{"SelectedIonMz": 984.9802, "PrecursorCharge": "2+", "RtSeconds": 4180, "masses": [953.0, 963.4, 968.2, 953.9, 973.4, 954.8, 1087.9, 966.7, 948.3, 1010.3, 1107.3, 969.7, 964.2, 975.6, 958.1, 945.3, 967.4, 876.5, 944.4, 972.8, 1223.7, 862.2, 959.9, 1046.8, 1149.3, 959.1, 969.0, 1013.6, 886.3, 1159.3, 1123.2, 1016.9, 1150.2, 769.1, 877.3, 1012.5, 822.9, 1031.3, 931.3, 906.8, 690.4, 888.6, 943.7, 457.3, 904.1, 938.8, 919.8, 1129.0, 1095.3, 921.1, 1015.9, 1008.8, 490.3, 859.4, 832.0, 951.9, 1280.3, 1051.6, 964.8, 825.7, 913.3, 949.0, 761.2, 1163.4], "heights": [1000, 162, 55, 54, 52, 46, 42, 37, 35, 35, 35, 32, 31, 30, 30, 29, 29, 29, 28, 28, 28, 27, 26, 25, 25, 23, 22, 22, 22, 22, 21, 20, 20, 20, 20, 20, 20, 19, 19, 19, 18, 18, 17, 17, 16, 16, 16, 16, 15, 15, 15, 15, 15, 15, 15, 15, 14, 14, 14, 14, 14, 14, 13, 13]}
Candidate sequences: {"[TMT6plex]-GK[Acetyl]M[Oxidation]SSYAFFVQTC[Carbamidomethyl]R": "uncertain, 60%"}
Annotation: 1012.5 -> b7

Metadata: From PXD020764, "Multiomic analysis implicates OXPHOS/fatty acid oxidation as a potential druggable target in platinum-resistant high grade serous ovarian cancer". Source organism: Homo sapiens. Sample conditions: material: cells; health: high grade serous ovarian cancer; extract: acetyl-lysine peptide enrichment (acetylome); multiplexed conditions: cell line pairs (platinum-sensitive and resistant), carboplatin 8 h, 24 h or vehicle, plus bridge channel. Cleaved with trypsin. Measured on Orbitrap Fusion (CID). Fragments were measured at unit resolution, so match them within 0.5 m/z.